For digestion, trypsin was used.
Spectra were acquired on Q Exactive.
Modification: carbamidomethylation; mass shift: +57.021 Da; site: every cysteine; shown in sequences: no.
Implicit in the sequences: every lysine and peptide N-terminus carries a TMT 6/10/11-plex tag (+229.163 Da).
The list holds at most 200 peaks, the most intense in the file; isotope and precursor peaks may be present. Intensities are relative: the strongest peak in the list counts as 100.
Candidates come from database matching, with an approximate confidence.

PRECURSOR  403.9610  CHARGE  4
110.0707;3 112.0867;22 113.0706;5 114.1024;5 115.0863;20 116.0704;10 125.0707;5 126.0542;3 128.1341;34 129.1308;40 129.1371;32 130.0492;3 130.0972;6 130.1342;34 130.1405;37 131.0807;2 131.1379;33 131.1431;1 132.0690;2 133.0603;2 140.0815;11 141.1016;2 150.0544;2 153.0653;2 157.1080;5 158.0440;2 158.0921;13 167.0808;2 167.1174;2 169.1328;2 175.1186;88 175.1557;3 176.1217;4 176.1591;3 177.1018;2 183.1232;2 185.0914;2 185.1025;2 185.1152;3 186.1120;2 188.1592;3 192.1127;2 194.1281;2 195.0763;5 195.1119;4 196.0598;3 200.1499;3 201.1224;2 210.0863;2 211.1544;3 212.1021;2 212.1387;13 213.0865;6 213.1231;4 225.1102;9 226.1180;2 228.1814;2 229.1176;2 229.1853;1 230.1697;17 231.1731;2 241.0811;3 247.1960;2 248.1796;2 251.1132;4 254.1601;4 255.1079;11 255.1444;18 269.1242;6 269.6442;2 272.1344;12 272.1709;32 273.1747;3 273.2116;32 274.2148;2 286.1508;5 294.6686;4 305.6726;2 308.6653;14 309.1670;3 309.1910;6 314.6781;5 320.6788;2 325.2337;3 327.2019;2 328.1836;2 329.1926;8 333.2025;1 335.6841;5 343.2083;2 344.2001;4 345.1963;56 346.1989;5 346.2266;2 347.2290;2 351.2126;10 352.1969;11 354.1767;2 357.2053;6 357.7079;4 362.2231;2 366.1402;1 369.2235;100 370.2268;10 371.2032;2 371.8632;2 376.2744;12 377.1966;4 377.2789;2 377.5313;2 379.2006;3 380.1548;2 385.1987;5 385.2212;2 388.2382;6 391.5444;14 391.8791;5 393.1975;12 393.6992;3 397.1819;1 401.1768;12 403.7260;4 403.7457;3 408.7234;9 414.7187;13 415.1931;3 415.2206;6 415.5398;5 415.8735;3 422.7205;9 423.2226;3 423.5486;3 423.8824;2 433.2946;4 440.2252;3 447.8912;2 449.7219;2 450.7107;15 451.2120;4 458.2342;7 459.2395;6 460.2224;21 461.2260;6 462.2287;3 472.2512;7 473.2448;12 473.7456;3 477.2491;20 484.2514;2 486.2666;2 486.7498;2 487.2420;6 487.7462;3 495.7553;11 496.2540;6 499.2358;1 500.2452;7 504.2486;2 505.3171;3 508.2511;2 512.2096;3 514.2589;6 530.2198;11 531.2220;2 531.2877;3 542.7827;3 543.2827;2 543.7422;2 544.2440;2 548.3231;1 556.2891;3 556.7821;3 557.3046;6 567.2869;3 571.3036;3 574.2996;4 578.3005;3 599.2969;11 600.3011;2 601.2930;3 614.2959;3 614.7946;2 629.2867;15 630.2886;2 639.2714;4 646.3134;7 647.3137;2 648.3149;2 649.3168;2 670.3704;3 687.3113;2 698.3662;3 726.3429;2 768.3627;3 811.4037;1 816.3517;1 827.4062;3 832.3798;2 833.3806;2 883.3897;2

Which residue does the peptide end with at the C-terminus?
Residue: arginine (R).

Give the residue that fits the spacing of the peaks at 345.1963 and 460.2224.
The gap equals 115.0261 and corresponds to aspartate (D), which has a residue mass of 115.0269.

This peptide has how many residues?
The peptide has 11 residues.

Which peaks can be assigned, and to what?
- 175.1186: y1+
- 272.1709: y2+
- 369.2235: y3+
- 185.1152: y3++
- 484.2514: y4+
- 320.6788: y5++
- 385.1987: y6++
- 449.7219: y7++
- 423.5486: y10+++
- 345.1963: b1+
- 460.2224: b2+
- 308.6653: b3++
- 422.7205: b5++
- 487.2420: b6++
- 377.1966: b7+++
- 415.5398: b8+++
- 447.8912: b9+++
- 157.1080: y1-H2O+
- 158.0921: y1-NH3+
- 254.1601: y2-H2O+
- 255.1444: y2-NH3+
- 351.2126: y3-H2O+
- 352.1969: y3-NH3+
- 599.2969: b3-NH3+
- 698.3662: b4-NH3+
- 827.4062: b5-NH3+
- 556.2891: b7-H2O++
- 556.7821: b7-NH3++
- 614.2959: b8-NH3++
- 167.1174: internal-PP-CO
- 185.0914: internal-DP-CO
- 195.1119: internal-PP
- 201.1224: internal-VE-CO
- 213.0865: internal-DP
- 229.1176: internal-VE
- 272.1344: internal-DR
- 286.1508: internal-ER
- 371.2032: internal-DRV
- 385.2212: internal-RVE
- 397.1819: internal-EER-H2O
- 401.1768: internal-ERD
- 415.1931: internal-EER
- 500.2452: internal-DRVE
- 514.2589: internal-RVEE
- 530.2198: internal-EERD
- 112.0867: imm. R-NH3
- 230.1697: tag ion
- 128.1341: tag reporter
- 129.1308: tag reporter
- 129.1371: tag reporter
- 130.1342: tag reporter
- 130.1405: tag reporter
- 131.1379: tag reporter
- 131.1431: tag reporter
- 176.1217: y1+ iso1
- 231.1731: tag ion iso1
- 273.1747: y2+ iso1
- 309.1670: b3++ iso1
- 346.1989: b1+ iso1
- 370.2268: y3+ iso1
- 377.5313: b7+++ iso1
- 415.8735: b8+++ iso1
- 423.2226: b5++ iso1
- 423.8824: y10+++ iso1
- 461.2260: b2+ iso1
- 462.2287: b2+ iso2
- 487.7462: b6++ iso1
- 531.2220: internal-EERD iso1
- 600.3011: b3-NH3+ iso1
- 614.7946: b8-NH3++ iso1

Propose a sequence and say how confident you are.
DDRVEERDPPR (confidence 99%)

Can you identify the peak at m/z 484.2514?
For m/z 484.2514, the assignment is y4+: the last 4 residues (DPPR), charge 1+.

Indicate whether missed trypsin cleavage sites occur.
After R3 and R7; 2 in total.

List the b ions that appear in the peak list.
b1, b2, b3, b5, b6, b7, b8 and b9.